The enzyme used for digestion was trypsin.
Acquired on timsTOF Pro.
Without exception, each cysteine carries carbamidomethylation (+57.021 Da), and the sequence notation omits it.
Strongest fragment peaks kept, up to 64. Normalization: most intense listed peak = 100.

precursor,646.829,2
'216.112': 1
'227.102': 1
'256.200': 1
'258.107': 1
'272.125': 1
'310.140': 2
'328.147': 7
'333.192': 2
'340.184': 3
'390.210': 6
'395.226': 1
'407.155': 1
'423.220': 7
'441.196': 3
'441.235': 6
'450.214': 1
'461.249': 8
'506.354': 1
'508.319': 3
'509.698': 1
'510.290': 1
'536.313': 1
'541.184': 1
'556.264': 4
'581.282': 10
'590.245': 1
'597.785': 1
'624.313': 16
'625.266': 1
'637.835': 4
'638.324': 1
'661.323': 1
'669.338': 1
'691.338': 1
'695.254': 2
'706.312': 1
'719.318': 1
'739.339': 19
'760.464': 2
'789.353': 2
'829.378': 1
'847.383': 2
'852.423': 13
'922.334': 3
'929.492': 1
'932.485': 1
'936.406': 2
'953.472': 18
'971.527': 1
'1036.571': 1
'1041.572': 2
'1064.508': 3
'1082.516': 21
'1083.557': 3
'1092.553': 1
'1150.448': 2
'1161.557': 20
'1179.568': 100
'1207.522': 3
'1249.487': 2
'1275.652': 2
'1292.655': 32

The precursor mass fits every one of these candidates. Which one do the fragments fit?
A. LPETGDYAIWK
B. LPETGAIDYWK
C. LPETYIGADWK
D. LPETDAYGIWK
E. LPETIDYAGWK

Option E.

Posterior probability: 0.99
Fragment assignments: int(PE) 227.102, int(PET-H2O) 310.140, int(PET) 328.147, y2 333.192, b3 340.184, y3 390.210, int(DYAG) 407.155, b4-H2O 423.220, b4 441.235, y4 461.249, b5-H2O 536.313, int(PETID) 556.264, y10-H2O^2 581.282, y5 624.313, b6 669.338, y6 739.339, y7 852.423, y8 953.472, y9-H2O 1064.508, y9 1082.516, y10-H2O 1161.557, y10 1179.568, p 1292.655